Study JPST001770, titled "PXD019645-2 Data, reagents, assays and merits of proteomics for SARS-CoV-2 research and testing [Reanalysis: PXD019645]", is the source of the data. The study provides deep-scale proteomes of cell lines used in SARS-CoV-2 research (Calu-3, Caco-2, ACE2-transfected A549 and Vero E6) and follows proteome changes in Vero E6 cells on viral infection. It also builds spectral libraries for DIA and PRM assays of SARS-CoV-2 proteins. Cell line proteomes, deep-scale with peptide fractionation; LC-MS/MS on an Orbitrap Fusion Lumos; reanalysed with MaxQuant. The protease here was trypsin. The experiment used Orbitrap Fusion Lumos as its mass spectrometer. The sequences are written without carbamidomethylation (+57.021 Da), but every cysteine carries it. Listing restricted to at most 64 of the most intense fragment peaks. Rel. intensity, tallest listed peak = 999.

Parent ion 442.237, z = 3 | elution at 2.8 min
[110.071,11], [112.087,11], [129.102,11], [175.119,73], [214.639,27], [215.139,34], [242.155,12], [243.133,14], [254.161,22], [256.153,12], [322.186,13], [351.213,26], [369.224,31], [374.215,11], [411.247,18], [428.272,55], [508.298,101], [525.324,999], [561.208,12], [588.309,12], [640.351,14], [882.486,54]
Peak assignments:
m/z 175.119: y1+ +R
m/z 374.215: y3+ +AQ
m/z 588.309: y5+ +DV
m/z 256.153: b4++
m/z 112.087: imm(R-NH3)
Sequence: RKEPPEDVAQR (confidence 0.90)
Theoretical neutral mass: 1323.6895 Da; Share of listed intensity explained: 8%; Neutral mass: 1323.689 Da; Residues the ladder does not order: R1-P4, P5-E6, D7-V8, A9-Q10